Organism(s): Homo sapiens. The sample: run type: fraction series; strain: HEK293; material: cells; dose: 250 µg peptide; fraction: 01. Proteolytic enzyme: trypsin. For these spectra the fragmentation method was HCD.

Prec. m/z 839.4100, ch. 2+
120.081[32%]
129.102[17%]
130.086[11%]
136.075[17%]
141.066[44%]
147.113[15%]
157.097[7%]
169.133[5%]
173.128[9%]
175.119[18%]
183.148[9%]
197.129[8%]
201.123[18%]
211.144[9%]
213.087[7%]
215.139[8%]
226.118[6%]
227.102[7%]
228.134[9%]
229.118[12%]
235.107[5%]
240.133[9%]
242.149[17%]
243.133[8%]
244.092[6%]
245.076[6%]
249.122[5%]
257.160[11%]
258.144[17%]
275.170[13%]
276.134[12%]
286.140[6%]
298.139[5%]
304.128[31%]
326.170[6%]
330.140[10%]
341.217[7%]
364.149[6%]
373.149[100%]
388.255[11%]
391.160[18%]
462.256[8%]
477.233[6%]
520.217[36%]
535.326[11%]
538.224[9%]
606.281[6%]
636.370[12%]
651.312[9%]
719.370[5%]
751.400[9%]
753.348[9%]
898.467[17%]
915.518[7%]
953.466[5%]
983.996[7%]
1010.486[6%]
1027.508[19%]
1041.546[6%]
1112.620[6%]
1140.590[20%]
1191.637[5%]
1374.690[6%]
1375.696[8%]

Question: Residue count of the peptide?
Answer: A total of 13 residues.

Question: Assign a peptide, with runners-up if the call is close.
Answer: [Carbamyl]-PYSFIEFDTFIQK
Match confidence: 0.99
Alternative assignments: n/a

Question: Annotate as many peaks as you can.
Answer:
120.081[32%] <F immonium>
129.102[17%] <y1-H2O>
130.086[11%] <y1-NH3>
136.075[17%] <Y immonium>
141.066[44%] <b1>
147.113[15%] <y1>
157.097[7%] <?>
169.133[5%] <?>
173.128[9%] <?>
175.119[18%] <?>
183.148[9%] <?>
197.129[8%] <?>
201.123[18%] <?>
211.144[9%] <?>
213.087[7%] <?>
215.139[8%] <IE-CO internal>
226.118[6%] <?>
227.102[7%] <?>
228.134[9%] <?>
229.118[12%] <?>
235.107[5%] <SF internal>
240.133[9%] <?>
242.149[17%] <IQ internal>
243.133[8%] <IE internal>
244.092[6%] <?>
245.076[6%] <?>
249.122[5%] <TF internal>
257.160[11%] <y2-H2O>
258.144[17%] <y2-NH3>
275.170[13%] <y2>
276.134[12%] <a2>
286.140[6%] <?>
298.139[5%] <?>
304.128[31%] <b2>
326.170[6%] <?>
330.140[10%] <?>
341.217[7%] <?>
364.149[6%] <FDT internal>
373.149[100%] <b3-H2O>
388.255[11%] <y3>
391.160[18%] <b3>
462.256[8%] <?>
477.233[6%] <SFIE internal>
520.217[36%] <b4-H2O>
535.326[11%] <y4>
538.224[9%] <b4>
606.281[6%] <?>
636.370[12%] <y5>
651.312[9%] <b5>
719.370[5%] <?>
751.400[9%] <y6>
753.348[9%] <?>
898.467[17%] <y7>
915.518[7%] <?>
953.466[5%] <?>
983.996[7%] <?>
1010.486[6%] <y8-NH3>
1027.508[19%] <y8>
1041.546[6%] <?>
1112.620[6%] <?>
1140.590[20%] <y9>
1191.637[5%] <?>
1374.690[6%] <y11>
1375.696[8%] <y11 iso1>

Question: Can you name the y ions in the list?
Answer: y1, y2, y3, y4, y5, y6, y7, y8, y9 and y11.

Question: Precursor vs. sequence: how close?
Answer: We calculate m/z 839.4116, so the error is -1.9 ppm.

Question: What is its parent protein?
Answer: Vesicle-trafficking protein SEC22b (SEC22B, O75396), residues 109 to 121.

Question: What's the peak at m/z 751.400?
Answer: m/z 751.400 represents y6, namely the last 6 residues (DTFIQK), charge 1+.